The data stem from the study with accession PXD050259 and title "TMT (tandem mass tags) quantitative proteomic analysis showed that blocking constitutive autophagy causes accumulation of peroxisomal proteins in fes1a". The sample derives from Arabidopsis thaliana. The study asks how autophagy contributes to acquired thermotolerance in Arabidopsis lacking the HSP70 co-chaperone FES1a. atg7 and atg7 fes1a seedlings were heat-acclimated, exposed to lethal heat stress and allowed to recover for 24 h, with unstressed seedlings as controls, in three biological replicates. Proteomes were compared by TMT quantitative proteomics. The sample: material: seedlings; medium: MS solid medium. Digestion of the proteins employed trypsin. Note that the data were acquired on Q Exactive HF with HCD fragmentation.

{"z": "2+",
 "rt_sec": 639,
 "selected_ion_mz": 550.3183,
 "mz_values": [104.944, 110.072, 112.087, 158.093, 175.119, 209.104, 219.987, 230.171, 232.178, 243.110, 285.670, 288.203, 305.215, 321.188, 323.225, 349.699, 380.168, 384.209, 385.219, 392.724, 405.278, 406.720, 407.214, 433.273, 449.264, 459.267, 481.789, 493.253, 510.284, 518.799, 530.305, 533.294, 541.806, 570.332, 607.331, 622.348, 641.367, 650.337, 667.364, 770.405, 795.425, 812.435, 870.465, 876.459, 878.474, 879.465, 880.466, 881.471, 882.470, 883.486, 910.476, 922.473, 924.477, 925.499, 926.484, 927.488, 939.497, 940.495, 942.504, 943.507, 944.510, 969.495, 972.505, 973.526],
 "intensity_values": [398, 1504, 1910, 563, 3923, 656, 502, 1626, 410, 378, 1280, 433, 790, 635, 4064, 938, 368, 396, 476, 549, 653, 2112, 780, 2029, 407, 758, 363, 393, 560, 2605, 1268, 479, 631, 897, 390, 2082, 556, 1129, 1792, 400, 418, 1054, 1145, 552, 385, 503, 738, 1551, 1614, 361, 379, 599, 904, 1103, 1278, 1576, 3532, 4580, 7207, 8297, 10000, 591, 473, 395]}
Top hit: [TMTpro]-QHAGNIR (0.99)
Error: +0.2 ppm; Explained intensity: 26%; Bond coverage: 6 of 6; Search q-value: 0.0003; Neutral mass: 1098.622 Da
Explained peaks: Imm-H = 110.072; Imm-R-NH3 = 112.087; y1-NH3 = 158.093; y1 = 175.119; internal AGN = 243.110; y2 = 288.203; cleaved tag = 305.215; b4^2 = 349.699; internal HAGN = 380.168; y3-NH3 = 385.219; a1 = 405.278; b5^2 = 406.720; b1 = 433.273; y4 = 459.267; y5 = 530.305; prec-NH3^2 = 541.806; b2 = 570.332; b3 = 641.367; y6-NH3 = 650.337; y6 = 667.364; b5 = 812.435